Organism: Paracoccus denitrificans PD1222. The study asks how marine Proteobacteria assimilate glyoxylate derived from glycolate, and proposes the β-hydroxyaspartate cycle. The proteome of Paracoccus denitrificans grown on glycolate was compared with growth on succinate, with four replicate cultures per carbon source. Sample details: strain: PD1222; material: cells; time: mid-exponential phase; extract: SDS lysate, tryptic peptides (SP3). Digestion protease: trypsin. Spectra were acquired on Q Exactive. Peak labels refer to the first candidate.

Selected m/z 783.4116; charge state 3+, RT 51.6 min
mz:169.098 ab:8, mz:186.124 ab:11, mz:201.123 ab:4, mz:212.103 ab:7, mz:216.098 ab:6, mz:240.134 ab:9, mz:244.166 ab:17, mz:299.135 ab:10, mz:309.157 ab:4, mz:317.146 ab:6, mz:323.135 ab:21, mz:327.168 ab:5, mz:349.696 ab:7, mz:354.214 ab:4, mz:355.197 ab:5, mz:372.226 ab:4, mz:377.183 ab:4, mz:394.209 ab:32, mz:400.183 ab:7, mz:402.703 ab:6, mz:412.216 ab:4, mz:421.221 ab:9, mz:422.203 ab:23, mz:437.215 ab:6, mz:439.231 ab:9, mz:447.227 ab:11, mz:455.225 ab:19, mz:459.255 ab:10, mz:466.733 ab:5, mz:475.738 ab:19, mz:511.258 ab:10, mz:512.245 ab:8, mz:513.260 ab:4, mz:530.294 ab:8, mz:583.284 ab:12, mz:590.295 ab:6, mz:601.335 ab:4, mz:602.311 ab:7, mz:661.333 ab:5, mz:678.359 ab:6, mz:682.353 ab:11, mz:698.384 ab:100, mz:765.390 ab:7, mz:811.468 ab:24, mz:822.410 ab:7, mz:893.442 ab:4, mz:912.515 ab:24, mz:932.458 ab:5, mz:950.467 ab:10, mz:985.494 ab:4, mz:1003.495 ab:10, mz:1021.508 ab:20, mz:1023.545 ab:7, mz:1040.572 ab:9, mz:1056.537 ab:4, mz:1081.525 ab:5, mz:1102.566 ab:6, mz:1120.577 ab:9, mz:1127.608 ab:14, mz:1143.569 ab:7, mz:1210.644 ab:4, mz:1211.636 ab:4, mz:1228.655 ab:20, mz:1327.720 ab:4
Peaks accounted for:
internal PA: 169.098
internal VT: 201.123
internal PN: 212.103
internal SQ: 216.098
internal PAA: 240.134
y2: 244.166
internal TSQ-H2O: 299.135
internal TSQ: 317.146
b3-NH3: 323.135
internal PAAS: 327.168
y7^2: 349.696
y3-H2O: 354.214
y3-NH3: 355.197
y3: 372.226
b4-H2O: 421.221
b4-NH3: 422.203
b4: 439.231
internal PAASQ: 455.225
y4: 459.255
y5: 530.294
b6-NH3: 590.295
y6: 601.335
b7-NH3: 661.333
b7: 678.359
y7: 698.384
b8: 765.390
y8: 811.468
b9: 822.410
b10: 893.442
y9: 912.515
b11-H2O: 932.458
b11: 950.467
b12-H2O: 1003.495
b12: 1021.508
y10-NH3: 1023.545
y10: 1040.572
b13-H2O: 1102.566
b13: 1120.577
y11: 1127.608
y12-H2O: 1210.644
y12-NH3: 1211.636
y12: 1228.655
y13: 1327.720
First choice: QPNVPAASGAGAVTSQTLPAASQPK - very strong
Formula: C100H166N30O35
Mass error: -0.1 ppm
Bonds covered: 18 of 24
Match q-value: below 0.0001
Source protein: Peptidase M23B (Pden_2729, A1B5L9)
Taxon: Paracoccus denitrificans
Observed mass: 2347.213 Da
Order not shown by the fragments: Q1-V4, P5-A7, P24-K25